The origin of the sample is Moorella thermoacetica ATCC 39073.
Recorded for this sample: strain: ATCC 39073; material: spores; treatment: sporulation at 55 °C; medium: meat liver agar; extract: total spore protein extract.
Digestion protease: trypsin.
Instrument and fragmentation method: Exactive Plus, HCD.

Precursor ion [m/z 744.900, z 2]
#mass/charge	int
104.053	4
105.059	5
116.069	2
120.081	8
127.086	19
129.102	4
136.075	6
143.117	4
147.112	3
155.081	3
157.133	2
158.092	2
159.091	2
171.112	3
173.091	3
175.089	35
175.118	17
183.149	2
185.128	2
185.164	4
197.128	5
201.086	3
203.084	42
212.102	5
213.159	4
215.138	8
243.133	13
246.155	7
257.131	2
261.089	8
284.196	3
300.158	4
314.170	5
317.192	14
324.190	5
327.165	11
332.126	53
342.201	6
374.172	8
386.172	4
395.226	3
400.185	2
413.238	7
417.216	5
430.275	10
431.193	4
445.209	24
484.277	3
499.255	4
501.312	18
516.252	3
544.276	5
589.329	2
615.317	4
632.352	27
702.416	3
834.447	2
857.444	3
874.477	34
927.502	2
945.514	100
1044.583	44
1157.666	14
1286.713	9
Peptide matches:
1. AMELVAELMAIAAR [99%]
Mods: none
Calculated monoisotopic mass: 1487.7840 Da
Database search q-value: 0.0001
Neutral mass: 1487.785 Da
Fragment assignments: 104.05 -> imm(M) | 143.12 -> internal-VA-CO | 157.13 -> internal-AI-CO | 158.09 -> y(1)-NH3 | 171.11 -> internal-VA | 173.09 -> internal-AE-CO | 175.09 -> a(2) | 175.12 -> y(1) | 185.13 -> internal-AI | 185.16 -> internal-LV-CO | 201.09 -> internal-AE | 203.08 -> b(2) | 213.16 -> internal-LV | 215.14 -> internal-EL-CO | 243.13 -> internal-EL | 246.16 -> y(2) | 261.09 -> internal-ME | 284.20 -> internal-LVA | 314.17 -> internal-AEL | 317.19 -> y(3) | 324.19 -> internal-ELV-H2O | 332.13 -> b(3) | 342.20 -> internal-ELV | 374.17 -> internal-MEL | 413.24 -> internal-ELVA | 417.22 -> a(4) | 430.28 -> y(4) | 445.21 -> b(4) | 501.31 -> y(5) | 544.28 -> b(5) | 615.32 -> b(6) | 632.35 -> y(6) | 857.44 -> b(8) | 874.48 -> y(8) | 927.50 -> y(9)-H2O | 945.51 -> y(9) | 1044.58 -> y(10) | 1157.67 -> y(11) | 1286.71 -> y(12)